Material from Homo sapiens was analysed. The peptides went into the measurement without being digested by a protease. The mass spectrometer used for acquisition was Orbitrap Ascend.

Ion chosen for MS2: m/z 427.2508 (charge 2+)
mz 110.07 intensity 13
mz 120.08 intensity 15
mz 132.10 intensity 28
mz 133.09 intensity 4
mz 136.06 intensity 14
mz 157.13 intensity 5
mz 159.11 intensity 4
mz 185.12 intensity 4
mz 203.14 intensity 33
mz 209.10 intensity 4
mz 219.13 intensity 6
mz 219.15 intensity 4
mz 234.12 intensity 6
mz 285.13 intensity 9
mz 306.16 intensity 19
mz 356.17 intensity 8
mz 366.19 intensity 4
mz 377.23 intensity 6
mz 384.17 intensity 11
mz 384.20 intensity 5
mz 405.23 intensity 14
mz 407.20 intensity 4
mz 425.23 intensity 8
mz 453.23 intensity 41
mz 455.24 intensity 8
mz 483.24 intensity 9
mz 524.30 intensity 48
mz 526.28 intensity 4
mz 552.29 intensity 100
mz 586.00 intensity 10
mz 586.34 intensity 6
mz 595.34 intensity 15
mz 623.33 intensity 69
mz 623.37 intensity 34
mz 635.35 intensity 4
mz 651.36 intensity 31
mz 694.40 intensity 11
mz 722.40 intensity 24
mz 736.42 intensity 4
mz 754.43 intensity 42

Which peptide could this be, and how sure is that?
VPAHFVAL
Estimated confidence: very high, 99%

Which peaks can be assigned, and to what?
H immonium 110.07
F immonium 120.08
y1 132.10
y2 203.14
internal-AH 209.10
internal-HF 285.13
internal-PAH 306.16
internal-AHF 356.17
a4 377.23
internal-HFV 384.20
b4 405.23
internal-PAHF 453.23
internal-AHFV 455.24
a5 524.30
b5 552.29
y5 586.34
internal-PAHFVA 623.33
a6 623.37
b6 651.36
a7 694.40
b7 722.40
y7 754.43